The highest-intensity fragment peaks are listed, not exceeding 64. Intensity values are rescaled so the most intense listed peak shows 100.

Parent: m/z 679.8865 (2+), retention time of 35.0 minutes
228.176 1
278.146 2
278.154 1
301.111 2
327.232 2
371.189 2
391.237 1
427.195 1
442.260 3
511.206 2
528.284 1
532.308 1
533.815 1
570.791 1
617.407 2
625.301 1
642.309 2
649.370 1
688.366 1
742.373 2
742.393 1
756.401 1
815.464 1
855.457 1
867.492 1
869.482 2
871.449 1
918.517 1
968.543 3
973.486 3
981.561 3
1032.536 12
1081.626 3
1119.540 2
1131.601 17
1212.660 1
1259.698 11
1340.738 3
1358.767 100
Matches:
- VKVDGQDLLIMK (0.99)
Formula: C60H107N15O18S | Mass error: -4.0 ppm | Matched intensity: 80% | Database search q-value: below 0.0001 | Species: Caulobacter vibrioides | Observed mass: 1357.758 Da | Specificity: one end was not made by the enzyme | Order taken from the database: G5-D7
Peak identities:
y2: 278.154
y3: 391.237
b4: 442.260
b10-H2O++: 532.308
y5: 617.407
b7: 742.373
b8: 855.457
b9: 968.543
y9: 1032.536
b10: 1081.626
y10: 1131.601
b11: 1212.660
y11: 1259.698
prec: 1358.767

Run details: The sample under study is from Caulobacter vibrioides NA1000. Sample details: strain: NA1000; medium: PYE. The proteins had been digested by trypsin. Instrument for these spectra: timsTOF Pro.